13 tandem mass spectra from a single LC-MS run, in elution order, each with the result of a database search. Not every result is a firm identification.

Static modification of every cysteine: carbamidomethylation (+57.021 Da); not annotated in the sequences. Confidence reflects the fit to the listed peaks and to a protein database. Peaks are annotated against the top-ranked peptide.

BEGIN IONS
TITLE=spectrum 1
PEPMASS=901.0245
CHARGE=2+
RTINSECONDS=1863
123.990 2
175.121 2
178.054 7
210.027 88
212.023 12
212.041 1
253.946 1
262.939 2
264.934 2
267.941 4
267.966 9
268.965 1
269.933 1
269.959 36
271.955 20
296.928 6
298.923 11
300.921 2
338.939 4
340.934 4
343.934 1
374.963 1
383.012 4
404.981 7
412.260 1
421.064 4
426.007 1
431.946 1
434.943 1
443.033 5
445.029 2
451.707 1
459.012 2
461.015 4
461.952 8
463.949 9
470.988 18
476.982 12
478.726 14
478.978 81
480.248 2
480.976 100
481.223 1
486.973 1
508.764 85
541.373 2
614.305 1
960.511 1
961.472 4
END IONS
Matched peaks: -
Peptide call: unknown
Precursor neutral mass: 1800.034 Da

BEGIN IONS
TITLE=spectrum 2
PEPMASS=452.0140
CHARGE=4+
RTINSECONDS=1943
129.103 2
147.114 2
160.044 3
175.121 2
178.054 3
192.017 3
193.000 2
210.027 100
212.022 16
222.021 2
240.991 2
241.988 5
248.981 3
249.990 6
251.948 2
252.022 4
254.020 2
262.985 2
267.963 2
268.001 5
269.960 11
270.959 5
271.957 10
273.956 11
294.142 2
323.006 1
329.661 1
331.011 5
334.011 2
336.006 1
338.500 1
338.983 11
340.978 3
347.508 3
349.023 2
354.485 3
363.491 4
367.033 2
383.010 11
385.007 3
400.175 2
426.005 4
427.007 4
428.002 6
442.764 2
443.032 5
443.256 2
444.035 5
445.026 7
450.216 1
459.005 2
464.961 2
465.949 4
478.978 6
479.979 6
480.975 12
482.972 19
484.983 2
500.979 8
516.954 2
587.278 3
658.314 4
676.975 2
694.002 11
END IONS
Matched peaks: -
Peptide call: not identified
Precursor neutral mass: 1804.027 Da

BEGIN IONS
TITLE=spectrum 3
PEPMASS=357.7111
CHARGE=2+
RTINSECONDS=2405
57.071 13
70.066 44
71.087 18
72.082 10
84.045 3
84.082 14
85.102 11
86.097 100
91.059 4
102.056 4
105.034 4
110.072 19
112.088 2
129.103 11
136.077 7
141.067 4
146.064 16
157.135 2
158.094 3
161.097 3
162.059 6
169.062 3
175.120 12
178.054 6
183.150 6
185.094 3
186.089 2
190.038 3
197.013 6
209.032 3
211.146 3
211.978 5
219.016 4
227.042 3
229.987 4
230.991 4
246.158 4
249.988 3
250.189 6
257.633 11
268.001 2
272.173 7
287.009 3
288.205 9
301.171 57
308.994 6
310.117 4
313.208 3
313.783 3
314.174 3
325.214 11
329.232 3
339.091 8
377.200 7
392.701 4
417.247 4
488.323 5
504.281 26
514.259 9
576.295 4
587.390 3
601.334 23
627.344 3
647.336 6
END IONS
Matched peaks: -
Peptide call: unassigned
Precursor neutral mass: 713.408 Da

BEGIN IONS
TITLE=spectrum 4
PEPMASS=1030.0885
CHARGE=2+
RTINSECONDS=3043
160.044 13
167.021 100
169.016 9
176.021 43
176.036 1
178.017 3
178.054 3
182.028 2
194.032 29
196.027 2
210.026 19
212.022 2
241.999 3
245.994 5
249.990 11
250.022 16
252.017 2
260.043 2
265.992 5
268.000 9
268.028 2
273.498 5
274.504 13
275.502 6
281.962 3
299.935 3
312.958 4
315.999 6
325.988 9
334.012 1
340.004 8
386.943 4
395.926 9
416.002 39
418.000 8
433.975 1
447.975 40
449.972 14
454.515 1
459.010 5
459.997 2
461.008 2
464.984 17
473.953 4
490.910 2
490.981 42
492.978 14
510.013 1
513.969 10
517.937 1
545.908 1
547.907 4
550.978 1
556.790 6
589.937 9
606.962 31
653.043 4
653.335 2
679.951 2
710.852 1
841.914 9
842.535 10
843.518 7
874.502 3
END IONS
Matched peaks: -
Peptide call: not identified
Precursor neutral mass: 2058.162 Da

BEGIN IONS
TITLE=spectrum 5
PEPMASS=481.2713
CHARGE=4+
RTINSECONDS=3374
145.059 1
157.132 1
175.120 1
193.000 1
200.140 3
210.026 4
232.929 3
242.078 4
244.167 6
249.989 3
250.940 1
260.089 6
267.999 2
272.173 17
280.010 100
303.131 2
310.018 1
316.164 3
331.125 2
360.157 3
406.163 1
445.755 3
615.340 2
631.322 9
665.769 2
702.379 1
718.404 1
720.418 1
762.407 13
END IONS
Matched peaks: -
Peptide call: no reliable match
Precursor neutral mass: 1921.056 Da

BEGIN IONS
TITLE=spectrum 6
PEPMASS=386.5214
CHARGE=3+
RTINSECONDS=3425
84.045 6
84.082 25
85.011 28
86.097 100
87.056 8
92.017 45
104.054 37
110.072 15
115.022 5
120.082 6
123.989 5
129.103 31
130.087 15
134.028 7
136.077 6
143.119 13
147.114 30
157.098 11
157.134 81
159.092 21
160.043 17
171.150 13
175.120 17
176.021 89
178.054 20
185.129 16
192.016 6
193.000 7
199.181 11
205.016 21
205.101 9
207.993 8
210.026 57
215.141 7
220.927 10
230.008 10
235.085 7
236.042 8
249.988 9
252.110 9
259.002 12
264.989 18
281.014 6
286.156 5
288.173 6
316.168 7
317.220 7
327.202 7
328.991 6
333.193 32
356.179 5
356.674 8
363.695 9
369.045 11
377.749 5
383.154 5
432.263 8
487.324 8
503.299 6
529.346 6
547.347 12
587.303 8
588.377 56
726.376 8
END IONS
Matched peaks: y1 +K = 147.114, y2 +W = 333.193, y3 +V = 432.263, y4 +A = 503.299, b3 +MNH = 383.154, y1-H2O = 129.103, y1-NH3 = 130.087, y2-NH3 = 316.168, immonium K-NH3 = 84.082, immonium N = 87.056, immonium M = 104.054, immonium H = 110.072, immonium W = 159.092
Peptide call: MNHSANAVWK
Confidence: favoured
Precursor neutral mass: 1156.542 Da

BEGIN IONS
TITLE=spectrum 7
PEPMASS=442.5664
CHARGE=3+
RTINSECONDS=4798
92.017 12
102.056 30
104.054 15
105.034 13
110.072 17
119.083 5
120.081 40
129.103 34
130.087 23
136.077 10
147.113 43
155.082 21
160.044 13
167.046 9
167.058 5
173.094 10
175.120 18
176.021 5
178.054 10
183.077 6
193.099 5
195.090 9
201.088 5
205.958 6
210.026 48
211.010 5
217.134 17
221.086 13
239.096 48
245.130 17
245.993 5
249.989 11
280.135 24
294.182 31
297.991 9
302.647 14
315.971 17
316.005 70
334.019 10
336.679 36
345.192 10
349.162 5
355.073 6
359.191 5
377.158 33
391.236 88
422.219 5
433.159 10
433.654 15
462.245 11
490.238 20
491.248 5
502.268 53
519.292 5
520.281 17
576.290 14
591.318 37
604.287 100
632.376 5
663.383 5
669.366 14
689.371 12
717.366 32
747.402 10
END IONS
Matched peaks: y1 +K = 147.113, y2 +F = 294.182, y3 +P = 391.236, y4 +E = 520.281, y5 +A = 591.318, b2 +EA = 201.088, y1-H2O = 129.103, y1-NH3 = 130.087, y4-H2O = 502.268, b2-H2O = 183.077, b4-H2O = 377.158, b6-H2O = 604.287, b6-H2O++ = 302.647, b7-H2O = 717.366, b7-H2O++ = 359.191, a1 = 102.056, a2 = 173.094, internal GH = 195.090, internal PF-CO = 217.134, internal PF = 245.130, internal GHLN = 422.219, immonium H = 110.072, immonium F = 120.081
Peptide call: EAGHLNIAEPFK
Confidence: secure
Error: -0.1 ppm | Precursor neutral mass: 1324.677 Da | Residues the ladder does not order: E1-A2, G3-I7

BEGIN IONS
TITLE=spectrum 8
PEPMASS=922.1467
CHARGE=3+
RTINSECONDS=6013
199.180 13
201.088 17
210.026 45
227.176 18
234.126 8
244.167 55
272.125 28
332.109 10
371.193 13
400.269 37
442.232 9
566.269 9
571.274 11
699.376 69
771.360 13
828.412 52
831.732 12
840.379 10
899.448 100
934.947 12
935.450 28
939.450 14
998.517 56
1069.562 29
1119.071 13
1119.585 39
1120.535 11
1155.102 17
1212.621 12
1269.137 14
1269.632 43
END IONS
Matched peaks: -
Peptide call: no peptide assigned
Precursor neutral mass: 2763.418 Da

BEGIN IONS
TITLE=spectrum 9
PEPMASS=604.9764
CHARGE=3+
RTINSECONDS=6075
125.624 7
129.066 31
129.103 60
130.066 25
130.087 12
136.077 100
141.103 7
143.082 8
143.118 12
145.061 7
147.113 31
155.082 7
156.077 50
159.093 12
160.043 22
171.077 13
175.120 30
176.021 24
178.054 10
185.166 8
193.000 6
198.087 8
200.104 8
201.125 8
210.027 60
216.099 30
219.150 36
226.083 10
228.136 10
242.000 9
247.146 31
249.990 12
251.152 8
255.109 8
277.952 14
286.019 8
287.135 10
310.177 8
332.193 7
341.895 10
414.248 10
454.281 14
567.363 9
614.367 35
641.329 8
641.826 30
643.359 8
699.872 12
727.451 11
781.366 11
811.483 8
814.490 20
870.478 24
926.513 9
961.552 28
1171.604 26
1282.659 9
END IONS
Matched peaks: y1 +H = 156.077, y4 +GLK = 454.281, y5 +L = 567.363, y7 +LM = 811.483, y8 +D = 926.513, y10 +NM = 1171.604, y12++ +VQ = 699.872, b2 +GA = 129.066, b3 +S = 216.099, y11-H2O++ = 641.329, y11-NH3++ = 641.826, b3-H2O = 198.087, b4-H2O = 255.109, internal GAA = 200.104, internal ASGA = 287.135
Peptide call: GASGAAVQNMDLMLGLKH
Confidence: secure
Error: +2.8 ppm | Precursor neutral mass: 1811.907 Da | Residues the ladder does not order: G1-A2, G4-A6, V7-Q8, N9-M10, L12-M13, G15-K17

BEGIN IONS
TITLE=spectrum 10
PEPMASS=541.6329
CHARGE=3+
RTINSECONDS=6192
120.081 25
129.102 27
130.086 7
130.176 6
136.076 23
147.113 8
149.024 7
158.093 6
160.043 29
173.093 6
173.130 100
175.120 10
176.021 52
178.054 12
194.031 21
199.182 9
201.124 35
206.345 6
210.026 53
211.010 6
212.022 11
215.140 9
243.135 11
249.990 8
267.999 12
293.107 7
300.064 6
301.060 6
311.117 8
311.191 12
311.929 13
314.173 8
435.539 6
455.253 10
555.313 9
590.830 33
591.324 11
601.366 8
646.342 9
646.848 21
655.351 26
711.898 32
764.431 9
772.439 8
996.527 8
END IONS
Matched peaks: y1 +K = 147.113, y8 = 772.439, y9++ +H = 455.253, y10 +S = 996.527, y11++ +L = 555.313, y12++ +A = 590.830, y13++ +E = 655.351, y14++ +I = 711.898, b2 +SL = 201.124, y1-H2O = 129.102, y1-NH3 = 130.086, y13-H2O++ = 646.342, y13-NH3++ = 646.848, a2 = 173.130, internal IEA = 314.173
Peptide call: SLIEALSHGGLANNVK
Confidence: secure
Error: -1.2 ppm | Precursor neutral mass: 1621.877 Da | Residues the ladder does not order: S1-L2, G9-V15

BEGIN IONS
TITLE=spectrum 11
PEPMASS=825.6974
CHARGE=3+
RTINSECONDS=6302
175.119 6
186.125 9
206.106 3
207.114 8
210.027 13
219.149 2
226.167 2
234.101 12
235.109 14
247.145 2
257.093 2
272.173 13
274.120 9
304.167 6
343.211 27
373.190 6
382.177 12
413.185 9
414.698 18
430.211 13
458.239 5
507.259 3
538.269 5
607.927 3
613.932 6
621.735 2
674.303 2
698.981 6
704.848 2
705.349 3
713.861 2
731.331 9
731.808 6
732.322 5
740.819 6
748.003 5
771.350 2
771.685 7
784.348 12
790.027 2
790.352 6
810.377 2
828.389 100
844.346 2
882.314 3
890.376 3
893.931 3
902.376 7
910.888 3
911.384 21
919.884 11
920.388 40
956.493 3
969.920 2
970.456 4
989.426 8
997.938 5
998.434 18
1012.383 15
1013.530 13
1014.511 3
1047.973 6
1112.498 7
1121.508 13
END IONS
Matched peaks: -
Peptide call: no confident match
Precursor neutral mass: 2474.070 Da

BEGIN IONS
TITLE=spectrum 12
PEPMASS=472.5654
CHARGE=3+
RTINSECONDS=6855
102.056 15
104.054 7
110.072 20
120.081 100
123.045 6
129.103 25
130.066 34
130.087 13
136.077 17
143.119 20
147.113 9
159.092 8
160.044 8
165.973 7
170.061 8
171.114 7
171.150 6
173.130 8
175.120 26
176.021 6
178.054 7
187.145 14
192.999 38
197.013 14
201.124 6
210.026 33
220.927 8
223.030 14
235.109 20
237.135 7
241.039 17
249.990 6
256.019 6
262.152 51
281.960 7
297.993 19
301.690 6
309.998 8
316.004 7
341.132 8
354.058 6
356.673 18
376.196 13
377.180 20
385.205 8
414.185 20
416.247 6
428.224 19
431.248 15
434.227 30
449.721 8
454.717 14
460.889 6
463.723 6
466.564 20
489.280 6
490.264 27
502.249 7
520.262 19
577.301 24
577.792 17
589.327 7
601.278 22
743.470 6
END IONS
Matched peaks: -
Peptide call: none found
Precursor neutral mass: 1414.674 Da

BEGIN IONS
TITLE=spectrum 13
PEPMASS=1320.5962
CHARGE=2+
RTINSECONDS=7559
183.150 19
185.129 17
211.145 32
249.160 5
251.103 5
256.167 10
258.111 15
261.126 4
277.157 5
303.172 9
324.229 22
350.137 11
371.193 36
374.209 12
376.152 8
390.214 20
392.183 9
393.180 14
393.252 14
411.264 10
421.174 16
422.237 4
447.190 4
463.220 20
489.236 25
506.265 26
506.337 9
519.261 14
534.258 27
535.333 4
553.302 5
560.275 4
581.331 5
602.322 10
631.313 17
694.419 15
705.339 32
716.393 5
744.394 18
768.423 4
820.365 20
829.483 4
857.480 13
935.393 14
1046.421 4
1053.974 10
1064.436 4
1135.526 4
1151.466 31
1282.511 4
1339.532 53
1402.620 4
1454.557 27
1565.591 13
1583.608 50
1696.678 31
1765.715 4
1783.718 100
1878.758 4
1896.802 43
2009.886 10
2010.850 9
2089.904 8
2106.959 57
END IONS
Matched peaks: y3 +GWK = 390.214, y4 +E = 519.261, y5 +W = 705.339, y6 +D = 820.365, y7 +D = 935.393, y8 +E = 1064.436, y9 +S = 1151.466, y10 +M = 1282.511, y11 +G = 1339.532, y12 +D = 1454.557, y13 +E = 1583.608, y14 +I = 1696.678, y15 +S = 1783.718, y16 +I = 1896.802, y17 +I = 2009.886, y18++ +P = 1053.974, b2 +LA = 185.129, b3 +A = 256.167, b4 +D = 371.193, b5 +Y = 534.258, b6 +P = 631.313, b7 +I = 744.394, b8 +I = 857.480, y8-H2O = 1046.421, y13-H2O = 1565.591, y15-H2O = 1765.715, y18-NH3 = 2089.904, a5 = 506.265, a8 = 829.483, internal PI-CO = 183.150, internal PI = 211.145, internal AAD = 258.111, internal YP = 261.126, internal PII = 324.229, internal ADY = 350.137, internal YPI = 374.209, internal DYP = 376.152, internal PIIS = 411.264, internal AADY = 421.174, internal ADYP = 447.190, internal DYPI = 489.236
Peptide call: LAADYPIISIEDGMSEDDWEGWK
Confidence: secure
Error: +1.6 ppm | Precursor neutral mass: 2639.178 Da | Residues the ladder does not order: L1-A2, G21-K23

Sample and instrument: Peptides were produced with trypsin as the protease. Acquired on Q Exactive.